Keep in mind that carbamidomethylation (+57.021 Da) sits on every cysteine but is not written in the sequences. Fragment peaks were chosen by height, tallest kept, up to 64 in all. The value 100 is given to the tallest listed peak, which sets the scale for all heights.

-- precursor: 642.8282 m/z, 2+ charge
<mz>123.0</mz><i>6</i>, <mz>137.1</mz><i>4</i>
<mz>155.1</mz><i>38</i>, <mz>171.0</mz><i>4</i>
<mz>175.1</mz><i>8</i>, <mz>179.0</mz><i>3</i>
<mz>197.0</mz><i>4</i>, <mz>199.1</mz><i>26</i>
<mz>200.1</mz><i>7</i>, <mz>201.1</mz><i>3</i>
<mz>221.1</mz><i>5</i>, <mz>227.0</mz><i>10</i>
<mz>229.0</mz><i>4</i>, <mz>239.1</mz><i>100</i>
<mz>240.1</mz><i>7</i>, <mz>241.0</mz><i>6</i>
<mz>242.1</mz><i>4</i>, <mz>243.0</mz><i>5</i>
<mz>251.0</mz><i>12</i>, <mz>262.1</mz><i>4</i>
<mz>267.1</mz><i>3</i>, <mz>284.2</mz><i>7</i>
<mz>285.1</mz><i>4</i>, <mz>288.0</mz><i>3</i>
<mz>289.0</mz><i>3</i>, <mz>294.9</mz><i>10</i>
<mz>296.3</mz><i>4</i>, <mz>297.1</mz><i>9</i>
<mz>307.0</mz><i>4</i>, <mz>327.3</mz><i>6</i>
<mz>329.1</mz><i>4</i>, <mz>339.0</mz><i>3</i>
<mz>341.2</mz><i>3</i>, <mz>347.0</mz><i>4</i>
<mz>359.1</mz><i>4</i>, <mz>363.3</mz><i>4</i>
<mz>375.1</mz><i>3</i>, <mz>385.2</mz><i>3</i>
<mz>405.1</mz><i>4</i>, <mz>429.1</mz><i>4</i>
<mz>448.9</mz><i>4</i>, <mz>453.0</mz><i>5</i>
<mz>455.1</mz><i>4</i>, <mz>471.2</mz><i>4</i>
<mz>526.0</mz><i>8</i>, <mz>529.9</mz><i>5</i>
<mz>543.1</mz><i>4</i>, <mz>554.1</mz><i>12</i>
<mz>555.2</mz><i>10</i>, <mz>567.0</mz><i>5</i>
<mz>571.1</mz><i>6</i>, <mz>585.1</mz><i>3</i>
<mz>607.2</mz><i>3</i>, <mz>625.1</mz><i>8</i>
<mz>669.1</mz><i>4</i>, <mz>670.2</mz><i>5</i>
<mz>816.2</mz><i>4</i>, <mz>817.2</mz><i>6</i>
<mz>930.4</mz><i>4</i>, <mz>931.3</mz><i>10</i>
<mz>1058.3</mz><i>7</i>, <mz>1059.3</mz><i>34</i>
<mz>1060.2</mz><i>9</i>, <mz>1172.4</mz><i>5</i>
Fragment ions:
y_1 +R: 175.1
y_3 +FM: 453.0
y_4 +T: 554.1
y_5 +D: 669.1
y_6 +F: 816.2
y_7 +N: 930.4
y_9 +GA: 1058.3
b_2 +LL: 227.0
b_3 +G: 284.2
y_2-H2O: 288.0
y_2-NH3: 289.0
a_2: 199.1
a_4: 327.3
Suggested sequence: LLGANFDTFMR
Reliability: 0.90
Mods: none | Molecular formula: C58H89N15O16S | Monoisotopic mass: 1283.6332 Da | Error: +6.7 ppm | Explained intensity: 19% | Backbone bonds with an ion: 8 of 10 | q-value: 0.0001 | Protein match: Uncharacterized protein ORF76 (ORF76, F1D198) | Protein positions: 241-251 | Observed mass: 1283.642 Da | Residues the ladder does not order: F9-M10

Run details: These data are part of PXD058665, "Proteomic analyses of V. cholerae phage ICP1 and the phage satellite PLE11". Species in the dataset: Vibrio cholerae O1 biovar El Tor str. N16961 and Vibrio phage ICP1_2006_E. Sample conditions: strain: ICP1_2006_Dha_E deltaCRISPR deltacas2-3; material: purified ICP1 virions; genotype: PLE-negative host; treatment: infection with ICP1_2006_Dha_E deltaCRISPR deltacas2-3 at MOI 2.5. Protein digestion was performed with trypsin. Instrument: Orbitrap Fusion Lumos (fragmentation by HCD). Fragment m/z values are accurate only to about 0.5.